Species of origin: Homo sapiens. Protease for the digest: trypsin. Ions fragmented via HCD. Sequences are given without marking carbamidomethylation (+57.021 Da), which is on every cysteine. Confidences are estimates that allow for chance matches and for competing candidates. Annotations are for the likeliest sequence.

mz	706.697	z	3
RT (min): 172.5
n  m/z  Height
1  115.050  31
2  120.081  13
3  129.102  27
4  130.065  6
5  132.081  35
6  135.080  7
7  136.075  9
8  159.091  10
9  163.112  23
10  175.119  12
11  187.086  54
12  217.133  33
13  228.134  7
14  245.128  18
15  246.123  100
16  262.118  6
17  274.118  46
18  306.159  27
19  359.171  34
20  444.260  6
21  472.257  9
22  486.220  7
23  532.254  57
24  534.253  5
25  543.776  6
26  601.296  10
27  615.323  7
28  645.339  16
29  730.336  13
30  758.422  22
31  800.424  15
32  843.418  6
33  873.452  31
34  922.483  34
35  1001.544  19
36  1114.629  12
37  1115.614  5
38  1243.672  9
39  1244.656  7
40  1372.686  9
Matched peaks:
| m/z | ion |
|---|---|
| 175.119 | y1 +R |
| 306.159 | y2 +M |
| 532.254 | y4 +PE |
| 645.339 | y5 +L |
| 758.422 | y6 +L |
| 873.452 | y7 +D |
| 1001.544 | y8 +K |
| 1114.629 | y9 +I |
| 1243.672 | y10 +E |
| 800.424 | y13^2 +NLE |
| 922.483 | y15^2 +PF |
| 615.323 | y15^3 |
| 274.118 | b2 +SW |
| 246.123 | a2 |
| 217.133 | PF-CO internal |
| 228.134 | NL internal |
| 245.128 | PF internal |
| 262.118 | FN internal |
| 359.171 | PFN internal |
| 472.257 | PFNL internal |
| 486.220 | NLEE internal |
| 601.296 | PFNLE internal |
| 730.336 | PFNLEE internal |
| 120.081 | immonium F |
| 159.091 | immonium W |
ID: SWPFNLEEIKDLLPEMR as its M+1 isotope (highly likely)
Formula: C97H149N23O28S; Monoisotopic mass: 2116.0663 Da; Backbone bonds with an ion: 11 of 16; Protein match: Ribonuclease T2 (RNASET2, O00584); Taxon: Homo sapiens; Measured neutral mass: 2117.069 Da (M+1 peak); Order taken from the database: S1-W2, P3-F4, N5-E7, P14-E15